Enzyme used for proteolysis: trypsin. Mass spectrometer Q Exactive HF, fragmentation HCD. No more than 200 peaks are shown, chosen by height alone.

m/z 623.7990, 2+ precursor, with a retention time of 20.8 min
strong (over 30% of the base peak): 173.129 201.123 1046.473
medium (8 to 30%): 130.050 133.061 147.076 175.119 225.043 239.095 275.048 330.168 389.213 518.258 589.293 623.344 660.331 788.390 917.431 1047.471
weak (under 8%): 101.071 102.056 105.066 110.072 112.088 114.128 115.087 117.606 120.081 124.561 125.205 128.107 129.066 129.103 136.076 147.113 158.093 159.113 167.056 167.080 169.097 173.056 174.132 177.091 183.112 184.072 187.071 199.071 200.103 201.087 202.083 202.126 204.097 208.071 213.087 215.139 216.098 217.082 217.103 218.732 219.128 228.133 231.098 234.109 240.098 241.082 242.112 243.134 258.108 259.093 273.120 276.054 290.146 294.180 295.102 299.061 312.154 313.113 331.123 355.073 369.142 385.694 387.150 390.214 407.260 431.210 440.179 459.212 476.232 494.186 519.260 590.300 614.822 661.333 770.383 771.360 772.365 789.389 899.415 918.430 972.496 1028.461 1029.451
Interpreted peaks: 173.129 [a2], 1046.473 [y9], 201.123 [b2], 660.331 [y6], 917.431 [y8], 589.293 [y5], 175.119 [y1], 788.390 [y7], 1047.471 [y9 M+1], 518.258 [y4], 330.168 [b3], 389.213 [y3], 369.142 [int EEQ-H2O], 241.082 [int EE-H2O], 101.071 [imm Q], 259.093 [int EE], 771.360 [y7-NH3], 102.056 [imm E], 789.389 [y7 M+1], 1028.461 [y9-H2O], 918.430 [y8 M+1], 290.146 [y2], 174.132 [a2 M+1], 661.333 [y6 M+1], 258.108 [int EQ], 772.365 [y7-NH3 M+1], 231.098 [int EE-CO], 385.694 [y7-H2O++], 387.150 [int EEQ], 899.415 [y8-H2O], 590.300 [y5 M+1], 201.087 [int AE], 519.260 [y4 M+1], 243.134 [int IE], 202.126 [b2 M+1], 240.098 [int EQ-H2O], 312.154 [b3-H2O], 273.120 [y2-NH3], 1029.451 [y9-NH3], 158.093 [y1-NH3], 770.383 [y7-H2O], 215.139 [int IE-CO], 183.112 [b2-H2O], 200.103 [int QA], 112.088 [imm R-NH3], 390.214 [y3 M+1], 459.212 [b4], 431.210 [a4]
Putative peptide: SIEEQAAEVDR, probability 0.99
Explained intensity: 70%; Backbone bonds with an ion: 9 of 10; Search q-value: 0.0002; Termini: one end was not made by the enzyme